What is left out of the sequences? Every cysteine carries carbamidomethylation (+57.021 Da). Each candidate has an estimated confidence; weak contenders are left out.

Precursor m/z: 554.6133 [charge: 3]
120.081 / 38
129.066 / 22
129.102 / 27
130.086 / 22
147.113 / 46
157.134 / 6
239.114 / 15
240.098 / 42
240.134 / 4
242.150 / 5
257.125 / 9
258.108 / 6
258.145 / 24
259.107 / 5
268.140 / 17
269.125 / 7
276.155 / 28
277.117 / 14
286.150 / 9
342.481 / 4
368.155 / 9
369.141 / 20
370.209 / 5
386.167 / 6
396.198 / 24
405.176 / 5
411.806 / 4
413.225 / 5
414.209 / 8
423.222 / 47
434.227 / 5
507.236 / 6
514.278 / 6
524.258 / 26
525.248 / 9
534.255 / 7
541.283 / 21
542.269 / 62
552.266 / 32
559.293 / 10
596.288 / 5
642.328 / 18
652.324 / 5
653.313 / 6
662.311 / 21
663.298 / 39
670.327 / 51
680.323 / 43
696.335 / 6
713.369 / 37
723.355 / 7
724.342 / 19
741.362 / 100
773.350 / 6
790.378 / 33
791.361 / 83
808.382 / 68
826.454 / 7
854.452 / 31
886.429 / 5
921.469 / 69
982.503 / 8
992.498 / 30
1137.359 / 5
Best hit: ERQQQALQQEFEK (secure)
Elemental formula: C70H112N22O25 | Monoisotopic mass: 1660.8169 Da | Mass error: +0.7 ppm | Intensity explained: 89% | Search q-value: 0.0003 | Neutral mass: 1660.818 Da | Stretches of unproven order: E1-R2
Fragment annotation:
m/z 741.362: b(6)
m/z 791.361: y(6)-NH3
m/z 921.469: y(7)
m/z 808.382: y(6)
m/z 542.269: b(4)
m/z 670.327: b(5)
m/z 423.222: y(3)
m/z 147.113: y(1)
m/z 680.323: y(5)
m/z 240.098: internal QE-H2O
m/z 663.298: y(5)-NH3
m/z 120.081: F immonium
m/z 713.369: a(6)
m/z 790.378: y(6)-H2O
m/z 552.266: y(4)
m/z 854.452: b(7)
m/z 992.498: y(8)
m/z 276.155: y(2)
m/z 129.102: y(1)-H2O
m/z 524.258: b(4)-H2O
m/z 396.198: b(3)-H2O
m/z 258.145: y(2)-H2O
m/z 130.086: y(1)-NH3
m/z 541.283: internal RQQQ
m/z 662.311: y(5)-H2O
m/z 724.342: b(6)-NH3
m/z 642.328: a(5)
m/z 268.140: b(2)-H2O
m/z 277.117: internal EF
m/z 257.125: internal QQ
m/z 368.155: internal QQE-H2O
m/z 286.150: b(2)
m/z 982.503: b(8)
m/z 414.209: b(3)
m/z 723.355: b(6)-H2O
m/z 826.454: a(7)
m/z 534.255: y(4)-H2O
m/z 269.125: b(2)-NH3
m/z 258.108: internal QE
m/z 386.167: internal QQE
m/z 242.150: internal LQ
m/z 259.107: internal EF-H2O
m/z 413.225: internal RQQ
m/z 370.209: internal LQQ
m/z 405.176: internal QEF

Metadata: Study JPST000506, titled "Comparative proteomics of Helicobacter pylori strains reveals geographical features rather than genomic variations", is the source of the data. Sample conditions: organism: Helicobacter pylori. Proteolytic enzyme: trypsin.